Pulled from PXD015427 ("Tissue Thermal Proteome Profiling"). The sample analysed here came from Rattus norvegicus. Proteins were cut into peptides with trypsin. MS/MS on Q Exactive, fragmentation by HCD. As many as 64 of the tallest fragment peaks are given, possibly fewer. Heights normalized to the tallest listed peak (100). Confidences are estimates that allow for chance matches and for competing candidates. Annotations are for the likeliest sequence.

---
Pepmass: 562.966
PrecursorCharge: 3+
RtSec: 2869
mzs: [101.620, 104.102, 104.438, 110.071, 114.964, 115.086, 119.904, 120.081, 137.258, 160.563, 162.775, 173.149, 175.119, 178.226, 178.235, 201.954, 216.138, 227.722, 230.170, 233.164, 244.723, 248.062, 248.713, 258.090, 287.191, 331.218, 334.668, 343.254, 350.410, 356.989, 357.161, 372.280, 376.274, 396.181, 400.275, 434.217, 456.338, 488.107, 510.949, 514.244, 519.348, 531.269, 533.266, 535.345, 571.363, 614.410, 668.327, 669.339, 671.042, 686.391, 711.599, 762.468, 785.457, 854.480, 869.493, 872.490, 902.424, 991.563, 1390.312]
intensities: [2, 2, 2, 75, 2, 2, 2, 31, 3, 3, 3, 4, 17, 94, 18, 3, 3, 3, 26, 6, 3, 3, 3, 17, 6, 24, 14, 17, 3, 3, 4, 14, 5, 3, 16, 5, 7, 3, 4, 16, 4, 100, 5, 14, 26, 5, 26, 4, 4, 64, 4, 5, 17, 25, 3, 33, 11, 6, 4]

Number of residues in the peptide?
Number of residues: 12.

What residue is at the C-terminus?
Arginine, symbol R.

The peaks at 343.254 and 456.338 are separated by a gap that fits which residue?
Subtraction gives 113.084, which matches the residue mass of leucine or isoleucine (L/I) (113.084).

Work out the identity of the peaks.
y1 +R: 175.119
y3 +C[Carbamidomethyl]V: 434.217
y4 +P: 531.269
y5 +H: 668.327
y5^2+: 334.668
y7 +SF: 902.424
b1 +[TMT6plex]-L: 343.254
b2 +L: 456.338
b3 +D: 571.363
b4 +D: 686.391
b5 +V: 785.457
b6 +S: 872.490
y4-NH3: 514.244
b6-H2O: 854.480
internal PC[Carbamidomethyl]: 258.090
internal PC[Carbamidomethyl]V: 357.161
imm(H): 110.071
imm(F): 120.081
whole tag: 230.170

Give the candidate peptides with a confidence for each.
[TMT6plex]-LLDDVSFHPC[Carbamidomethyl]VR - very high, 99%

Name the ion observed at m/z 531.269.
Assignment for m/z 531.269: y4, i.e. the last 4 residues (PCVR), charge 1+.

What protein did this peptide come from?
AP-3 complex subunit mu-2 (Ap3m2, P53678), residues 227 to 238.